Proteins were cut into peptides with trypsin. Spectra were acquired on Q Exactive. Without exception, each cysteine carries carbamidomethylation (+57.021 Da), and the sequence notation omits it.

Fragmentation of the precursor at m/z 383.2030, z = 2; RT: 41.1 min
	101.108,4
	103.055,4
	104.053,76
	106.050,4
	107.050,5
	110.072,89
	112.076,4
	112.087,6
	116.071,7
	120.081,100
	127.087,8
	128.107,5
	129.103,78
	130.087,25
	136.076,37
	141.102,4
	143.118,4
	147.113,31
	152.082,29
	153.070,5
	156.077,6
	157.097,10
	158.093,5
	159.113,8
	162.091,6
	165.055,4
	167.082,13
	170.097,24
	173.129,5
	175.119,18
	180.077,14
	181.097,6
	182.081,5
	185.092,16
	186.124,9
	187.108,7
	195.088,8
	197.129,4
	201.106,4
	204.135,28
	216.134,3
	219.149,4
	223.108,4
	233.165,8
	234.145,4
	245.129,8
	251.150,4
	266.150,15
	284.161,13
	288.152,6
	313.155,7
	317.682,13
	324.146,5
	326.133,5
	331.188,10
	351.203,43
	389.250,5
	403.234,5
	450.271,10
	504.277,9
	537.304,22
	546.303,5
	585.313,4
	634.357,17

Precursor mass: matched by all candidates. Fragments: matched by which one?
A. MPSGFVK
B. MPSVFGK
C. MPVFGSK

B, peptide MPSVFGK. Count of matched b and y ions: 5 for A, 7 for B and 5 for C.

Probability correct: 0.99
Matched peaks: 120.081 [immonium F], 129.103 [y1-H2O], 104.053 [immonium M], 351.203 [y3], 147.113 [y1], 204.135 [y2], 130.087 [y1-NH3], 537.304 [y5], 634.357 [y6], 266.150 [internal-PSV-H2O], 317.682 [y6^2], 284.161 [internal-PSV], 450.271 [y4], 186.124 [y2-H2O], 187.108 [y2-NH3], 101.108 [immonium K], 201.106 [a2]